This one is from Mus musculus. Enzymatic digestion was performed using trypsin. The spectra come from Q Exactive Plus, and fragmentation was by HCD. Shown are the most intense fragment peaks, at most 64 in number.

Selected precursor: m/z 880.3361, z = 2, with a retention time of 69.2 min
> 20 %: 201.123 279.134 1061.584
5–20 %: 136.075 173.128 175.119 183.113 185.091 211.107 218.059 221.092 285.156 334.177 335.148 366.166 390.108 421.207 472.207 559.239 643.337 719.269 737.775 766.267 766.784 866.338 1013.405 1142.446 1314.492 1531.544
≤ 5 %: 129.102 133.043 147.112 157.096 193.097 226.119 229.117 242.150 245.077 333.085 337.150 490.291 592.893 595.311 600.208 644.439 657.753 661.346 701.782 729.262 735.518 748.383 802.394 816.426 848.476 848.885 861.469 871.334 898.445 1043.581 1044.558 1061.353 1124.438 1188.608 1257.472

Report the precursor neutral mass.
1758.658 Da, which is the difference m/z − 1.00728 multiplied by 2.

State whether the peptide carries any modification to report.
Yes, carbamidomethylation on C4, carbamidomethylation on C10 and carbamidomethylation on C13.

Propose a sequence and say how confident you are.
EVGC(cam)GDEFFC(cam)SHC(cam)R
P(correct): 99%
Other candidates: n/a

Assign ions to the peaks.
201.123: a(2)+, 719.269: y(5)+, 866.338: y(6)+, 1013.405: y(7)+, 1314.492: y(10)+, 175.119: y(1)+, 1531.544: y(12)+, 1142.446: y(8)+, 559.239: y(4)+, 335.148: y(2)+, 472.207: y(3)+, 390.108: int. GC(cam)GD, 211.107: b(2)-H2O+, 133.043: imm(C(cam)), 1257.472: y(9)+, 871.334: p-H2O++, 600.208: b(6)-H2O+, 229.117: b(2)+, 657.753: y(10)++, 333.085: int. C(cam)GD, 1124.438: y(8)-H2O+

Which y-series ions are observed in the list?
y1, y2, y3, y4, y5, y6, y7, y8, y9, y10 and y12.